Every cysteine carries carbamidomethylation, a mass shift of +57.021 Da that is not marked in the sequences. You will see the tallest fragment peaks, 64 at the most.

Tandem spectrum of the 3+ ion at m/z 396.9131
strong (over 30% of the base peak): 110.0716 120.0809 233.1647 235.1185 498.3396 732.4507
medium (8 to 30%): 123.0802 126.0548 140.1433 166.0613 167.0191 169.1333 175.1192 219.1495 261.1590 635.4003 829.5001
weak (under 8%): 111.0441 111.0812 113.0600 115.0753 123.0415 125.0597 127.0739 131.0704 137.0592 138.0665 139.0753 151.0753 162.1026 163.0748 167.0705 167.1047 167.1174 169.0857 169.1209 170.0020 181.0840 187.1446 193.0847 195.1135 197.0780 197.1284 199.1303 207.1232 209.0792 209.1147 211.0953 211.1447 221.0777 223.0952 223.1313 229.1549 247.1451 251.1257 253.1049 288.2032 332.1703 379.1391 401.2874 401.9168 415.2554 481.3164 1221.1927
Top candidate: IFVPPHPLIR 99%
Modified residues: none; Molecular formula: C59H93N15O11; Monoisotopic mass: 1187.7179 Da; Mass error: -0.4 ppm; Matched intensity: 75%; Backbone bonds with an ion: 8 of 9; Neutral mass: 1187.717 Da; Residues whose order the peaks leave open: I1-F2
Fragment annotation: [(110.07, "H immonium"), (120.08, "F immonium"), (167.12, "internal PP-28"), (169.13, "internal VP-28"), (175.12, "y1"), (195.11, "internal PP"), (197.13, "internal VP"), (207.12, "internal PH-28"), (211.14, "internal PL"), (219.15, "internal FV-28"), (233.16, "a2"), (235.12, "internal PH"), (247.15, "internal FV"), (261.16, "b2"), (288.20, "y2"), (332.17, "internal PPH"), (401.29, "y3"), (415.26, "y7(2+)"), (481.32, "y4-17"), (498.34, "y4"), (635.40, "y5"), (732.45, "y6"), (829.50, "y7")]

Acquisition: Organism: Synechococcus elongatus PCC 7942 = FACHB-805. The sample: strain: PCC 7942; material: cells; genotype: sucrose export strain (CscB-SPS); extract: streptavidin-enriched biotinylated proteins; comparison: RpaA-APEX2 bait versus parent strain without fusion. The protease here was trypsin. Measured on Q Exactive. Note that fragments of known charge are reported as if singly charged.